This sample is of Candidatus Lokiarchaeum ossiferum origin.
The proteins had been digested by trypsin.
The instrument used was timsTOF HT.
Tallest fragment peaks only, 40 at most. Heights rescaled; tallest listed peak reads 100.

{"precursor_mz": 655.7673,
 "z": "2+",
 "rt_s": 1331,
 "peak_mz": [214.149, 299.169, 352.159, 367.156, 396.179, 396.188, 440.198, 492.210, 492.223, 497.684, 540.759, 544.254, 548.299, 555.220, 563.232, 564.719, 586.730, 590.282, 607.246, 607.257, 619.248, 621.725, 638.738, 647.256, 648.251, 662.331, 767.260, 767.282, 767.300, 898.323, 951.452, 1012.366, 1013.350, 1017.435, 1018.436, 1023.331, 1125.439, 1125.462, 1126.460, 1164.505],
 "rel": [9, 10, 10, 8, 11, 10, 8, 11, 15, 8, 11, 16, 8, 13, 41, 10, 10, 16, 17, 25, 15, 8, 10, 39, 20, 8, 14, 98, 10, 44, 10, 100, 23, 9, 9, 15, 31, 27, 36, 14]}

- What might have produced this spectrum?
  1. GQLNMC(+57.02)DGC(+57.02)GAK (0.99)

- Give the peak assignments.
  299.169 = b3; 396.188 = b4-NH3; 492.223 = y5; 497.684 = y9-H2O++; 544.254 = b5; 563.232 = y10++; 607.246 = y6; 647.256 = prec-NH3++; 767.282 = y7; 898.323 = y8; 1012.366 = y9; 1125.439 = y10

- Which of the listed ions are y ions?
  y5, y6, y7, y8, y9 and y10.